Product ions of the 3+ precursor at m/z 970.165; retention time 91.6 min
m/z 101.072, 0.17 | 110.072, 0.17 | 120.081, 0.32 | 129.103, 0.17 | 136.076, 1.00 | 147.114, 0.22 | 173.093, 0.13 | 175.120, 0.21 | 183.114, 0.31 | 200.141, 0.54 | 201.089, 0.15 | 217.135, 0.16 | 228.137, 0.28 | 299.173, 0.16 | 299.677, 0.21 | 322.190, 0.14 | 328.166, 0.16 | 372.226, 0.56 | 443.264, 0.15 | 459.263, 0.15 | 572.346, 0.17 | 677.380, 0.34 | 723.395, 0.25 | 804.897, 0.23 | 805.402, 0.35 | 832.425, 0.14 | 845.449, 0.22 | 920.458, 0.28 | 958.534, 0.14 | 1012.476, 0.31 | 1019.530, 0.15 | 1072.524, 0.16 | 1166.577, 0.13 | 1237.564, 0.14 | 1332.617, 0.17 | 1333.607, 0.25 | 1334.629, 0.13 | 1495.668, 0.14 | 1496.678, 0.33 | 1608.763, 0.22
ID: QVASPFTLIIDDPSGNSFVENPHAPQK (0.90)
Formula: C130H198N34O42
Intensity explained: 48%
Cleavages seen: 9 of 26
Protein's organism: Homo sapiens
Residues whose order the peaks leave open: Q1-V2, S4-D12, P13-F18, E20-N21, P22-H23, P25-Q26
What each peak is:
101.072 → a1
110.072 → immonium H
120.081 → immonium F
129.103 → y1-H2O
147.114 → y1
200.141 → a2
228.137 → b2
299.173 → b3
372.226 → y3
443.264 → y4
459.263 → int PFTL
572.346 → int PFTLI
677.380 → y6
804.897 → y15++
805.402 → y15++ 13C
920.458 → y8
1019.530 → y9
1608.763 → y15

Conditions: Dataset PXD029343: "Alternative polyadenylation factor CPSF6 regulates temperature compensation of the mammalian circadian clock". This one is from Homo sapiens. Recorded for this sample: strain: U-2 OS; material: cells. Enzymatic digestion was performed using trypsin. The fragmentation method was HCD, and the measurements were made on Q Exactive HF.